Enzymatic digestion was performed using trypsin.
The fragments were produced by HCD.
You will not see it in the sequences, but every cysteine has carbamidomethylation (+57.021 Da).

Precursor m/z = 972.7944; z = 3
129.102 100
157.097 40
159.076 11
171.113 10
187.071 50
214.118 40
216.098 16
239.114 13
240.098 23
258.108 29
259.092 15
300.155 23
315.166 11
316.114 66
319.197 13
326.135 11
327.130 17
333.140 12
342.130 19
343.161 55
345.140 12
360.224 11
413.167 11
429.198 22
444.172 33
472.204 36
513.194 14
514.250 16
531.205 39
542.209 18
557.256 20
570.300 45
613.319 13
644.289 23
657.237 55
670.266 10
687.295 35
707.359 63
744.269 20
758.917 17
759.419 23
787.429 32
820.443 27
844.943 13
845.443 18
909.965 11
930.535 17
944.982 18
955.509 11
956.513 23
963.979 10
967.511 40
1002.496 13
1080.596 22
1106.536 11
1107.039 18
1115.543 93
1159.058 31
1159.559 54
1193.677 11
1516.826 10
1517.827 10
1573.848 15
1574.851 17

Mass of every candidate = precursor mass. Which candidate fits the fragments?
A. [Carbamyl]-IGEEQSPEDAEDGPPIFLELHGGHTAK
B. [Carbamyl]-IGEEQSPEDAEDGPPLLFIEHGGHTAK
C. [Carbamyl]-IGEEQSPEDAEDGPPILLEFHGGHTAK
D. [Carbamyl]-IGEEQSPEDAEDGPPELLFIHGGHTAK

D, [Carbamyl]-IGEEQSPEDAEDGPPELLFIHGGHTAK. The number of matched b and y ions is 18 for A, 17 for B, 17 for C and 21 for D.

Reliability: 0.99
Annotated peaks: 319.20 y3, 570.30 y6, 707.36 y7, 820.44 y8, 967.51 y9, 1080.60 y10, 1193.68 y11, 1516.83 y14, 758.92 y14++, 1573.85 y15, 787.43 y15++, 844.94 y16++, 944.98 y18++, 1002.50 y19++, 1115.54 y21++, 1159.06 y22++, 157.10 b1, 214.12 b2, 343.16 b3, 472.20 b4, 687.30 b6, 1106.54 y21-H2O++, 1107.04 y21-NH3++, 670.27 b6-NH3, 129.10 a1, 315.17 a3, 159.08 internal GE-CO, 187.07 internal GE, 216.10 internal QS, 239.11 internal HT, 240.10 internal EQ-H2O, 258.11 internal EQ, 259.09 internal EE, 316.11 internal GEE, 327.13 internal EQS-H2O, 342.13 internal PED, 345.14 internal EQS, 413.17 internal PEDA, 444.17 internal GEEQ, 542.21 internal PEDAE, 657.24 internal PEDAED, 759.42 y14++ M+1, 845.44 y16++ M+1, 1159.56 y22++ M+1, 1517.83 y14 M+1, 1574.85 y15 M+1